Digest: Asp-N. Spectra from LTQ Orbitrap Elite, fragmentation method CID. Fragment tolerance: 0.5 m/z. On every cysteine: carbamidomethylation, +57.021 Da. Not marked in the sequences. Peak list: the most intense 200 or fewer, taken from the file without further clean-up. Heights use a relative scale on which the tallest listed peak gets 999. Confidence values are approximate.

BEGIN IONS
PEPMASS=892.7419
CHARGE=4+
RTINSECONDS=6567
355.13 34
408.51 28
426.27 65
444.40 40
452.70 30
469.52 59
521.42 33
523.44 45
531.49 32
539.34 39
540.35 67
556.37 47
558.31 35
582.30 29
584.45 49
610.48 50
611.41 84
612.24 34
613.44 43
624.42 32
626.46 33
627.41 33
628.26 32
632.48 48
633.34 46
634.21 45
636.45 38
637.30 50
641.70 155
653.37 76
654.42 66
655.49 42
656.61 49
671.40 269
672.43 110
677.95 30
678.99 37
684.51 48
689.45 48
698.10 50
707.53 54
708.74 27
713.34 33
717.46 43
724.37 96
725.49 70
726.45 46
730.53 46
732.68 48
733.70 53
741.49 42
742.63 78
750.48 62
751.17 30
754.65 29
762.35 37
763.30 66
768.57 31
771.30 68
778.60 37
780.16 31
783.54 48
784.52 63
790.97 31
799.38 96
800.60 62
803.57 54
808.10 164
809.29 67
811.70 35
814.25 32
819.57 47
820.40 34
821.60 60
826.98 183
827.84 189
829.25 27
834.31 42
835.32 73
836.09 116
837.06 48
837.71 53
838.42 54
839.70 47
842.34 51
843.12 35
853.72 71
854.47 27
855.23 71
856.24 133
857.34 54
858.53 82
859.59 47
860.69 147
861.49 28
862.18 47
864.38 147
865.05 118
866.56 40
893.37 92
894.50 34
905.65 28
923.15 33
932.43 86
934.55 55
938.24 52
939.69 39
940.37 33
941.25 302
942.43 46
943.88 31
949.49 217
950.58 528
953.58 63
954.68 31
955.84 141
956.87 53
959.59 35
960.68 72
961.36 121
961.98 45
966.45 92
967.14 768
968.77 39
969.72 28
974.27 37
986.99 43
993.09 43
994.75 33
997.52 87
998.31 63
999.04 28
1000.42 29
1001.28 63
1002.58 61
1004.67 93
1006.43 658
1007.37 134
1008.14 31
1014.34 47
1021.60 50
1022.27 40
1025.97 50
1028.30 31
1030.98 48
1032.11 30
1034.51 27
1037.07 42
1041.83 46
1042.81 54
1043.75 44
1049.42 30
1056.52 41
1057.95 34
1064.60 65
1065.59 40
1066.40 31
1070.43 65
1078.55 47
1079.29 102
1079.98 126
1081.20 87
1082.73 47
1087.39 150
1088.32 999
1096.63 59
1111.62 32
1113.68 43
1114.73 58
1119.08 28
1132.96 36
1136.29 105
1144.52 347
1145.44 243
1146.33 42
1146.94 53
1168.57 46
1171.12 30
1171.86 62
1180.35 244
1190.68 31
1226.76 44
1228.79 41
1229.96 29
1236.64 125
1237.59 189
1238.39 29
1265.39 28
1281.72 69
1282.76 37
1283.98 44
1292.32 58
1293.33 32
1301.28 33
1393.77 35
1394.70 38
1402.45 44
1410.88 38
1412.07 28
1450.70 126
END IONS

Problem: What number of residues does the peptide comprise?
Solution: Length: 31 residues.

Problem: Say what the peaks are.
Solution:
558.31	b5
641.70	b12^2+
671.40	b6
672.43	b6 13C
808.10	y13^2+
826.98	b15-18^2+
836.09	b15^2+
858.53	y7
859.59	y7 13C
864.38	y14^2+
949.49	y16^2+
950.58	b9-18
1006.43	y17^2+
1079.98	y28^3+
1114.73	y9
1144.52	y19^2+
1236.64	y21^2+
1281.72	b12
1282.76	b12 13C
1394.70	b13

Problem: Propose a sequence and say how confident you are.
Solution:
- DSKINLPSLQNALYLLGIDEQQQKKLLENKN: 99%

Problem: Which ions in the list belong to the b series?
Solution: b5, b6, b12, b13 and b15.

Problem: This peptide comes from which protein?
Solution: Probable phosphoserine phosphatase (SPBC3H7.07c, O74382), residues 268 to 298.

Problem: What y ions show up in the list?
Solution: y7, y9, y13, y14, y16, y17, y19, y21 and y28.

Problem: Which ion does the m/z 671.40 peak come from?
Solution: m/z 671.40 is labelled b6, which refers to the first 6 residues (DSKINL), charge 1+.